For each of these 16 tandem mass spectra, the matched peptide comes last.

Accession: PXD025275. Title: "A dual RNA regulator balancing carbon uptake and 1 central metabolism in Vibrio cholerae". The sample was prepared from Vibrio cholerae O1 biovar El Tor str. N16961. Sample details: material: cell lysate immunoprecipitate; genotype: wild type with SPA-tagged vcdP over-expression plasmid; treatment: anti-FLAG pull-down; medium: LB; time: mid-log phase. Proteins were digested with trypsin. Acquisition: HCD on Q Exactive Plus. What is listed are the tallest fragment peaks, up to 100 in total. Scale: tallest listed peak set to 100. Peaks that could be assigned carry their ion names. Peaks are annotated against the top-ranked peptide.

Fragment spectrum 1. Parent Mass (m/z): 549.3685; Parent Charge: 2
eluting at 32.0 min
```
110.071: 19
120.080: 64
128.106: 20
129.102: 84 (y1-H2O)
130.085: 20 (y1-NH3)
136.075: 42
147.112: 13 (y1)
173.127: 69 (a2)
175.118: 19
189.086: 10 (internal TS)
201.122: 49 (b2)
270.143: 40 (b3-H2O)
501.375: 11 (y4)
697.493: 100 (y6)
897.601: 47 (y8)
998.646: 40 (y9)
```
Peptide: VTSLPVLIKK
Reliability: confident, 99%
Other candidates: none found

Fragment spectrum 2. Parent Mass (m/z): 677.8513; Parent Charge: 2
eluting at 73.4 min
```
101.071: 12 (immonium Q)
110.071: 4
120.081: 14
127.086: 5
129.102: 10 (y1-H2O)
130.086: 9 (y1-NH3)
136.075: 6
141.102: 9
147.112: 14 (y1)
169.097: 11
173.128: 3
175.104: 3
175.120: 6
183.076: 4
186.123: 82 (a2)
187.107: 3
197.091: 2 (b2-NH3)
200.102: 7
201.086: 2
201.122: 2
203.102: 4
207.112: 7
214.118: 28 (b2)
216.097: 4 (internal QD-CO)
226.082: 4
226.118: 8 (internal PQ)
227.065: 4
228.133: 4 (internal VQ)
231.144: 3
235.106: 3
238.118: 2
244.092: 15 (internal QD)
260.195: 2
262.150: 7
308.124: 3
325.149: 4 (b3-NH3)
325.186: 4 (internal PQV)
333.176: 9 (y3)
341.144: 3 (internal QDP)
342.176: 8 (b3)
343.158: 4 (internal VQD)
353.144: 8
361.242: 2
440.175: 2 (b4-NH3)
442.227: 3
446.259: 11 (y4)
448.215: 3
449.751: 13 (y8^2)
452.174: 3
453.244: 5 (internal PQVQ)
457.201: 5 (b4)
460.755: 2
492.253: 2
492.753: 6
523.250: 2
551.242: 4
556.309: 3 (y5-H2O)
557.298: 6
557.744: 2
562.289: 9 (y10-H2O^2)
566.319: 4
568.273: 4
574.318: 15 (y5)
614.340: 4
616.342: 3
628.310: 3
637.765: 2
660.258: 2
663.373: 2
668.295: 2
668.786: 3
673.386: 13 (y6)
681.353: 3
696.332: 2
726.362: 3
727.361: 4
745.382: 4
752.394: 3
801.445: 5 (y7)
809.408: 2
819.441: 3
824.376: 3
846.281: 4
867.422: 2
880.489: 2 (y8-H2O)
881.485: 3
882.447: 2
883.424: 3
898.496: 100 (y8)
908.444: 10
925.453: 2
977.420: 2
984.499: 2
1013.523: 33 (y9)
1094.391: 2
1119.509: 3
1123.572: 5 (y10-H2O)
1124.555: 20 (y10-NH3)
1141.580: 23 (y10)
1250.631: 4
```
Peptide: NVQDPQVQLGEK
Reliability: confident, 99%
Other candidates: none found

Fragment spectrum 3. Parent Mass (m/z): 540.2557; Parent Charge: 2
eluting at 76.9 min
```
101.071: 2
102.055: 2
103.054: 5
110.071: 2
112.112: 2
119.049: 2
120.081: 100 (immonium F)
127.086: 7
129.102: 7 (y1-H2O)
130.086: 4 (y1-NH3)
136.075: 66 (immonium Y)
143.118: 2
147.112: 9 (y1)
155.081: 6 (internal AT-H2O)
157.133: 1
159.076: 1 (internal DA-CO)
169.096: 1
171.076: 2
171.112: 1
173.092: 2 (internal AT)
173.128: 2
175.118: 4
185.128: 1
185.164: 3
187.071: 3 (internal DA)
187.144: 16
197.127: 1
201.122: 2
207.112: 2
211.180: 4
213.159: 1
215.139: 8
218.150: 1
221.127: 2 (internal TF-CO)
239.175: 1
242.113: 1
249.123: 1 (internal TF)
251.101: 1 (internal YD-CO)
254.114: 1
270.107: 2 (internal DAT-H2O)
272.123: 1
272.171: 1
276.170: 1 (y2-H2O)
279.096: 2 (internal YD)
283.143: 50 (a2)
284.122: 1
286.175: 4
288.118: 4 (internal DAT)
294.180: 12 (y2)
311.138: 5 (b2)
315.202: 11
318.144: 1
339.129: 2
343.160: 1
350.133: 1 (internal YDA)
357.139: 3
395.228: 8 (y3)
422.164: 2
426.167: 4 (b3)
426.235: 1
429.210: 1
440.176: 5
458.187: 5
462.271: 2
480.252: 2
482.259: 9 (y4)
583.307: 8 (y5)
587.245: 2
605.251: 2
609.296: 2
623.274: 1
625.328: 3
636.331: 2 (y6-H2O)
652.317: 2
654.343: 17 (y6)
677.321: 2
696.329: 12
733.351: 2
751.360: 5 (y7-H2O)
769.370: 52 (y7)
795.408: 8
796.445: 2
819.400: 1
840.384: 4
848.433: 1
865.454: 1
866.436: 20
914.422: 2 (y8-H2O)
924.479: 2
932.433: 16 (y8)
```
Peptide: FYDATSTFK
Reliability: confident, 99%
Other candidates: none found

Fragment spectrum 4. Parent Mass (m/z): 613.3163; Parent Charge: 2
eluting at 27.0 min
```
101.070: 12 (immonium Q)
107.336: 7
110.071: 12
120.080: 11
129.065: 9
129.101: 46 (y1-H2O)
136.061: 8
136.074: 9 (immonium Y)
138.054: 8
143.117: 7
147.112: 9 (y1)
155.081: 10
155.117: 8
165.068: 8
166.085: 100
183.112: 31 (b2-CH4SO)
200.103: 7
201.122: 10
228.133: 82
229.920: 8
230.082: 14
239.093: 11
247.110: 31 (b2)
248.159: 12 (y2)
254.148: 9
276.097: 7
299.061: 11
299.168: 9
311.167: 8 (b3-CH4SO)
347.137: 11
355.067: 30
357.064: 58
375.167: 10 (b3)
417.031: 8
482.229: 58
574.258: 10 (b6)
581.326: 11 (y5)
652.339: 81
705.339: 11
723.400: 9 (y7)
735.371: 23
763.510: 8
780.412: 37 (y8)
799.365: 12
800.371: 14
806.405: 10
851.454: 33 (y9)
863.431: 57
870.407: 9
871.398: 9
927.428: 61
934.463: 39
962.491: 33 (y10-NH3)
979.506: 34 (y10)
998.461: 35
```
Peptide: VM[+15.9949]QAGAAGYLTK
Reliability: confident, 99%
Other candidates: none found

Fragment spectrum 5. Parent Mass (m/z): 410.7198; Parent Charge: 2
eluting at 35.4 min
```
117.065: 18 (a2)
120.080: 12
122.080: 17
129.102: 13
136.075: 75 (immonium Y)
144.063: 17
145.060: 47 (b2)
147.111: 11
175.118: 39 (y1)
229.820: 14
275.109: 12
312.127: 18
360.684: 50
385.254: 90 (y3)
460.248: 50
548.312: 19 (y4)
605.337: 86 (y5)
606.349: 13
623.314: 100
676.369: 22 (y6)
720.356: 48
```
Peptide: SGAGYPLR
Reliability: confident, 99%
Other candidates: none found

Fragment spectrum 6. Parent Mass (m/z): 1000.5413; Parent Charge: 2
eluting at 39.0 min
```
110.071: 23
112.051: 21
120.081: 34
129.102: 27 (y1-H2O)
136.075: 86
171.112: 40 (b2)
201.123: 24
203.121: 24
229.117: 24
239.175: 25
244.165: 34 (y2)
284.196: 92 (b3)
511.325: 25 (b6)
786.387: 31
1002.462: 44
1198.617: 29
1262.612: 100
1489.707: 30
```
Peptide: VAIVGAGGIGVDVASM[+15.9949]LTEPK
Reliability: probable, 90%
Other candidates: none found

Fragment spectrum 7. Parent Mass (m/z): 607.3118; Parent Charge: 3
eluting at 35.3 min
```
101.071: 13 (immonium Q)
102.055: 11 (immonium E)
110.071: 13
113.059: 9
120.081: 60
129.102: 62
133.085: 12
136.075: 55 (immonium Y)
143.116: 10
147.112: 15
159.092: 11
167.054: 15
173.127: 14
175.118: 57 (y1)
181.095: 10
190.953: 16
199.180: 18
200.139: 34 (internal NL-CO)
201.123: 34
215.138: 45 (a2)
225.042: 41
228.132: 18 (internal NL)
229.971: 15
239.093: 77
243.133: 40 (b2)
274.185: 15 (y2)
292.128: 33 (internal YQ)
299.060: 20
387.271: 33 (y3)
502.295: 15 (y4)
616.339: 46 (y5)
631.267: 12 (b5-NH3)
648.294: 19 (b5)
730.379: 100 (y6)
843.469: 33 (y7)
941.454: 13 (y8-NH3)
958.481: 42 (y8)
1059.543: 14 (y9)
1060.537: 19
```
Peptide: LEYQNLTDINNDIVR
Reliability: confident, 99%
Other candidates: none found

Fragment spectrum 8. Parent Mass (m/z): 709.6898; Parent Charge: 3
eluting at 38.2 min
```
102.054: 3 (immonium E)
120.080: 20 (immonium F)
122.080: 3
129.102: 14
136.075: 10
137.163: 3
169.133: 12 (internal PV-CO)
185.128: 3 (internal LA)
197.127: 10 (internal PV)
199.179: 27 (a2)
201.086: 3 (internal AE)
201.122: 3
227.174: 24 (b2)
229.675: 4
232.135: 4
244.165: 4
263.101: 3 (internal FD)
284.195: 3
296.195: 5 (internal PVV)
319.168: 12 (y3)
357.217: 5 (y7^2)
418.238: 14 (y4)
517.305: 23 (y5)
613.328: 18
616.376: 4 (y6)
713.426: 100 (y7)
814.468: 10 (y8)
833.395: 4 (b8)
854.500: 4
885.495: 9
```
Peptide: ILAESGFDFDM[+15.9949]ATPVVVSGR
Reliability: probable, 90%
Other candidates: none found

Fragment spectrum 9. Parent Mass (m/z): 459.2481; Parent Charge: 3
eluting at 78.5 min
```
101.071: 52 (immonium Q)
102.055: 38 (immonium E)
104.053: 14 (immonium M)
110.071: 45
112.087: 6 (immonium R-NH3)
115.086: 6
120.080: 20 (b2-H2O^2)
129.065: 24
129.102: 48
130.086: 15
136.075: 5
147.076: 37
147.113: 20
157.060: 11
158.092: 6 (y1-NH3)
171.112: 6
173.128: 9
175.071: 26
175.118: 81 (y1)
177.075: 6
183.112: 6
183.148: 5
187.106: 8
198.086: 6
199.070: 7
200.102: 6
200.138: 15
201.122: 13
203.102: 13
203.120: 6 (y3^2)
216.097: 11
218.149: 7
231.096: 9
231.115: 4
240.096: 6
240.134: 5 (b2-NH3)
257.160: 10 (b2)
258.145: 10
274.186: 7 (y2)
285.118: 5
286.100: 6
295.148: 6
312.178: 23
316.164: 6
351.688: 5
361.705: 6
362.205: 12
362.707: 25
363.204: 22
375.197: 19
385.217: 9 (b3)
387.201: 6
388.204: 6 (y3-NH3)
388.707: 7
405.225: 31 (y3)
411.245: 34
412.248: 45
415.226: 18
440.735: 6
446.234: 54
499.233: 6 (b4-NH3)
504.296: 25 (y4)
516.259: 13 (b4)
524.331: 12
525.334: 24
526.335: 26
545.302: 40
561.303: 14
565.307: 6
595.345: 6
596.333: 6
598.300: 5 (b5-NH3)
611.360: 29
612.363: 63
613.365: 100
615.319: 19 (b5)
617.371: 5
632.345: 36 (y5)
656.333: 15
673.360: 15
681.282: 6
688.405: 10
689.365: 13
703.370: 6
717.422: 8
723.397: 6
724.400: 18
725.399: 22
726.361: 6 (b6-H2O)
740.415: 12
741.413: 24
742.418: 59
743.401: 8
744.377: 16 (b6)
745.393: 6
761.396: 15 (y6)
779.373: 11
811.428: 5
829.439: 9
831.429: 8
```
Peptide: KQQMVEQVMVR
Reliability: probable, 90%
Other candidates: none found

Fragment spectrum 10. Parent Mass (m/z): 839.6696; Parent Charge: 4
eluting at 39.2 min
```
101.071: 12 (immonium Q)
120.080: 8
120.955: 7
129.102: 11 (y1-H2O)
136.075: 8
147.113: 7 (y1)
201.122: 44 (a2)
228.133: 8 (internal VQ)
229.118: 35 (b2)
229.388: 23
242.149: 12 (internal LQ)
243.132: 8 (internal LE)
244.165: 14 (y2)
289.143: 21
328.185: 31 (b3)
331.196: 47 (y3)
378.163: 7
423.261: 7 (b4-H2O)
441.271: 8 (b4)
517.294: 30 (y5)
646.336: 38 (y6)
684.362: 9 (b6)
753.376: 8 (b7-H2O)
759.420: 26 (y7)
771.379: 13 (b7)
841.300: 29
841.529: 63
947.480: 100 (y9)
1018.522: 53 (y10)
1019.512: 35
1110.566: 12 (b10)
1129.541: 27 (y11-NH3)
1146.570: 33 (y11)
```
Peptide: EVVLQDSPLELGTNEEQGATVQAGMLESVSPK
Reliability: probable, 90%
Other candidates: none found

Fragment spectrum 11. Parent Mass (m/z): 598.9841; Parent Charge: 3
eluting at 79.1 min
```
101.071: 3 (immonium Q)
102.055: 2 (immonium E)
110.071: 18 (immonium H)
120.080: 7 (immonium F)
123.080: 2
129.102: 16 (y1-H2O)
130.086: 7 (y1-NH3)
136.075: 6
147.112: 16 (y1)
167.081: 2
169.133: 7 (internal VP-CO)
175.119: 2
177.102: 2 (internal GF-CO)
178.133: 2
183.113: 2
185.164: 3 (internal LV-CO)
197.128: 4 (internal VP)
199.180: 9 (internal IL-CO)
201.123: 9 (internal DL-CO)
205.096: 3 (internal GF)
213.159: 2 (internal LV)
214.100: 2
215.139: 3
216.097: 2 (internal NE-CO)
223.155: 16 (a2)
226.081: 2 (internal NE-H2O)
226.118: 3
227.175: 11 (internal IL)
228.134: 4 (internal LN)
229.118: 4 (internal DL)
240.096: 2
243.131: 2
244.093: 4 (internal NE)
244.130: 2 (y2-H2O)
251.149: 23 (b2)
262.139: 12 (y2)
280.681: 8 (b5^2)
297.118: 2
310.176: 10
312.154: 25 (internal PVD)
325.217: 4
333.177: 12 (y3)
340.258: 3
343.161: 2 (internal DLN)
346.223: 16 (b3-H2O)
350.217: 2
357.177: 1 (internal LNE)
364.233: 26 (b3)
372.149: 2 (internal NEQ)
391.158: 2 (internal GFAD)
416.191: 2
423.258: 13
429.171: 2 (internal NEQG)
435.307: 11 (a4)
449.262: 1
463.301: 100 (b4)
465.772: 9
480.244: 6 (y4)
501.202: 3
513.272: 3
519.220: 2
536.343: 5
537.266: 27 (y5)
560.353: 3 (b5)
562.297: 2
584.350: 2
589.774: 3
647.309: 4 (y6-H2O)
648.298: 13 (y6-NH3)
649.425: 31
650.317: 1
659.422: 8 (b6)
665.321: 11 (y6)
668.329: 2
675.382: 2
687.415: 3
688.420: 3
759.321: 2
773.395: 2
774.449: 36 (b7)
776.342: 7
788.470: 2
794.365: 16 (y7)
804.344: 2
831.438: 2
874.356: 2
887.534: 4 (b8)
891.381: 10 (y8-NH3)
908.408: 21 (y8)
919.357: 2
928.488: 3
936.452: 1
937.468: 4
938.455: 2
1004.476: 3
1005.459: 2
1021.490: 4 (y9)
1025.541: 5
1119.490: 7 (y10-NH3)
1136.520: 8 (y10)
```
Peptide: HILVPVDLNEQGFADK
Reliability: confident, 99%
Other candidates: none found

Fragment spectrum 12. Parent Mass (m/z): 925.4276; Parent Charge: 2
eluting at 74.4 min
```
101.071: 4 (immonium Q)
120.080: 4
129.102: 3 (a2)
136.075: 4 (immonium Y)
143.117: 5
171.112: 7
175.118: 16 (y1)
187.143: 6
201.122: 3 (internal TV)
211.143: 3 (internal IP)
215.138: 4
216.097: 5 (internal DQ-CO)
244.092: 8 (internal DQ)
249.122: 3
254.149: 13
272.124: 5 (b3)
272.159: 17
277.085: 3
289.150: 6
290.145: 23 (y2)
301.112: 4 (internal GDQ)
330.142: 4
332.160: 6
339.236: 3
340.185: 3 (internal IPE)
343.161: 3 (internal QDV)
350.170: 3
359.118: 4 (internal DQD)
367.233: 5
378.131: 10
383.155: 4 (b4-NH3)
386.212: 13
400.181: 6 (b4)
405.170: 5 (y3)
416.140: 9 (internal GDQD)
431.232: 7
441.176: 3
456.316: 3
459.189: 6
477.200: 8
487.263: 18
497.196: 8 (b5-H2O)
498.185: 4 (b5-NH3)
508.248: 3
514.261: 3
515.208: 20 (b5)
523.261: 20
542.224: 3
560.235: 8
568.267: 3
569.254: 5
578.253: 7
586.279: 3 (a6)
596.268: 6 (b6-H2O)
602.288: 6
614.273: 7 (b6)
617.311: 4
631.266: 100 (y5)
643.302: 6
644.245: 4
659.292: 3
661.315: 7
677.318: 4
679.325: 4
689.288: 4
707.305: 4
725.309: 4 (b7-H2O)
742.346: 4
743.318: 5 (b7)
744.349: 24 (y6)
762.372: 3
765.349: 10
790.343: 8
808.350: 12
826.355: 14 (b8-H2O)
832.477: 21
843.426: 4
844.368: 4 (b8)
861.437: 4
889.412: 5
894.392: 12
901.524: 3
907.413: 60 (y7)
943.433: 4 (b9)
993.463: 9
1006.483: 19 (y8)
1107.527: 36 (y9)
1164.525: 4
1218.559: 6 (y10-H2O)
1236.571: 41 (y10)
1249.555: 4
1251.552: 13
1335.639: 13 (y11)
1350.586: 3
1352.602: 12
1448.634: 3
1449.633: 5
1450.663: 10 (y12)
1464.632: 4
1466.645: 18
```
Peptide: VGDQDVETVYIPEDDR
Reliability: confident, 99%
Other candidates: none found

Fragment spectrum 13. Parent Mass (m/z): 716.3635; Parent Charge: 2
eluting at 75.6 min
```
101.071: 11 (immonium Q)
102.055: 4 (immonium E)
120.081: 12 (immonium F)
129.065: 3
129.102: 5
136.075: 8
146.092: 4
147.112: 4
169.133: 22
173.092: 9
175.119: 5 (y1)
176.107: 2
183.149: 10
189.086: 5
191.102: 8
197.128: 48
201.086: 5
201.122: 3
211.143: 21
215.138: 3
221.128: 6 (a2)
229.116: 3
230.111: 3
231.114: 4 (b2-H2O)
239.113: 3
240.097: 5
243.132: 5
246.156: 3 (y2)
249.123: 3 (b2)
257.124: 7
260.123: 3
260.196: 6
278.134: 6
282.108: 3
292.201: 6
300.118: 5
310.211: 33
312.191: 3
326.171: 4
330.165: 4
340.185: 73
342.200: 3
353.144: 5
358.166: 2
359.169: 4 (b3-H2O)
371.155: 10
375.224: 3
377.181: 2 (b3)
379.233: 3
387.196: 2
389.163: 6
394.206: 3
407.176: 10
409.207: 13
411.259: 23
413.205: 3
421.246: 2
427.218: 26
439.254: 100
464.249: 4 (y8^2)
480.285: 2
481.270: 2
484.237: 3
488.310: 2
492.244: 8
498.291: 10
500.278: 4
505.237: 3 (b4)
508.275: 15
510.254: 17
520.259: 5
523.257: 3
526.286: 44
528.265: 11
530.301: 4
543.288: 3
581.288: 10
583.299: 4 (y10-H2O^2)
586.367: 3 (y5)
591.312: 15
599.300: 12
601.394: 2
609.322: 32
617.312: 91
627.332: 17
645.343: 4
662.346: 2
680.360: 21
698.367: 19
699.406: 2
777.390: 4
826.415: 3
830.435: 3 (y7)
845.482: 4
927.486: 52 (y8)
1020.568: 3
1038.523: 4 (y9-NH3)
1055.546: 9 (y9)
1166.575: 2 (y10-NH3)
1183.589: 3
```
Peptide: FTQQPDENLIAR
Reliability: probable, 90%
Other candidates: none found

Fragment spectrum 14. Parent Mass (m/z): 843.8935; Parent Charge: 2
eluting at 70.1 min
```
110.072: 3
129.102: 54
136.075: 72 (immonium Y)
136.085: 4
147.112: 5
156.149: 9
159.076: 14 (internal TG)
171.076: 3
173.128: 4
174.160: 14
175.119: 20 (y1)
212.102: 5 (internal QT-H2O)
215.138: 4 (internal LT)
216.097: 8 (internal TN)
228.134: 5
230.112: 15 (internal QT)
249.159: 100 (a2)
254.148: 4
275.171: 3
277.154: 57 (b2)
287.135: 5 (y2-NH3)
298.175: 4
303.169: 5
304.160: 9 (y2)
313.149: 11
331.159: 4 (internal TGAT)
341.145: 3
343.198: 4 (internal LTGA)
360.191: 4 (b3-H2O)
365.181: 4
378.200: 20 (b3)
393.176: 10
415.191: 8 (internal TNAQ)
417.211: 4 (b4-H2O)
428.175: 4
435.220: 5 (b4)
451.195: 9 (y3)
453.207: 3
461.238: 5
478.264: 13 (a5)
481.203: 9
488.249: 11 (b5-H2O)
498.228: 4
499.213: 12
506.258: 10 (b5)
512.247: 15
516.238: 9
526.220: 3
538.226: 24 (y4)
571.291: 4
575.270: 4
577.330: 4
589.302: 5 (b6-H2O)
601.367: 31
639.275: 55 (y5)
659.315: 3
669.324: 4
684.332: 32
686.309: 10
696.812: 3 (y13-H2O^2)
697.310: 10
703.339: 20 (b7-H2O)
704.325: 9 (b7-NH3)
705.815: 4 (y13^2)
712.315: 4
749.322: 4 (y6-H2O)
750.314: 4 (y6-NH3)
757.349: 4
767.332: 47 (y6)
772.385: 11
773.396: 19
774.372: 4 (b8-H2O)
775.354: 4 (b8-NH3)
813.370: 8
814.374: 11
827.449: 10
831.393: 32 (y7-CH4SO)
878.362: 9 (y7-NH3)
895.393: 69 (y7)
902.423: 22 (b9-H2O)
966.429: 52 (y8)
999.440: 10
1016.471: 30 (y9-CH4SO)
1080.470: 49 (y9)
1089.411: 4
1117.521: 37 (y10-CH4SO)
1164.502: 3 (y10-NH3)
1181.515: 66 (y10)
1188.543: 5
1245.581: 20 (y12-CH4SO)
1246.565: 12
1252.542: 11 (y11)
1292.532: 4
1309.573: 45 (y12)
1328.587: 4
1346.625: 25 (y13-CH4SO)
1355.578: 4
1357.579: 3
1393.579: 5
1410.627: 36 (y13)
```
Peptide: YLTGATNAQQTSM[+15.9949]ER
Reliability: confident, 99%
Other candidates: none found

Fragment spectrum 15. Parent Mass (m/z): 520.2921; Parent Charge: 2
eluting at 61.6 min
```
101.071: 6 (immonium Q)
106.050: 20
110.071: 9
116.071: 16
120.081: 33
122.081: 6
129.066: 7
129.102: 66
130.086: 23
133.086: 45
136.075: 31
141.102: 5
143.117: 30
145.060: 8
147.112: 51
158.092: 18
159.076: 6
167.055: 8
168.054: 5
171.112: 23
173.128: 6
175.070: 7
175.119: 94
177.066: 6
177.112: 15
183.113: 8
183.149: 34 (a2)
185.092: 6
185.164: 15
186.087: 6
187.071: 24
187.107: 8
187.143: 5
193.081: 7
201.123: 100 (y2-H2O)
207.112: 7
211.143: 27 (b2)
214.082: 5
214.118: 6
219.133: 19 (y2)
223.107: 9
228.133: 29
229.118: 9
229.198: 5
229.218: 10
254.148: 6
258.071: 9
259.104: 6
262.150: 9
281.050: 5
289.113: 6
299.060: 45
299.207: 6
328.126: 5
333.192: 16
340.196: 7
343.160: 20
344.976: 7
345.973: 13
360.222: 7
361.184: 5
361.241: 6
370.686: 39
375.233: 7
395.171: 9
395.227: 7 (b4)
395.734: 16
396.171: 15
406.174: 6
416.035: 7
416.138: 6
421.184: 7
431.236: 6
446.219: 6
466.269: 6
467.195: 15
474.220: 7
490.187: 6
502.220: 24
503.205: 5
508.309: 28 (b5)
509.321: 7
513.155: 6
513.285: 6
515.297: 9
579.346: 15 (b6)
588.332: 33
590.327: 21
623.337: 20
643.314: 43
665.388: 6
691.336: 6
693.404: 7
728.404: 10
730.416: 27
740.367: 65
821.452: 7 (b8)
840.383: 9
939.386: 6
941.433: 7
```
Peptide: LPPSLANQTV
Reliability: confident, 98%
Other candidates: none found

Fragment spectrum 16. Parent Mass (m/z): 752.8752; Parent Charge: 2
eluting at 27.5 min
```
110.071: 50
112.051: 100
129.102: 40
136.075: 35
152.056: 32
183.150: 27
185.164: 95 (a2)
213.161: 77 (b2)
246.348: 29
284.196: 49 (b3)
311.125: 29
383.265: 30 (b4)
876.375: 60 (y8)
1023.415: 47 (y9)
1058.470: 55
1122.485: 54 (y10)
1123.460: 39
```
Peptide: LVAVVM[+15.9949]GTDNENAR
Reliability: probable, 90%
Other candidates: none found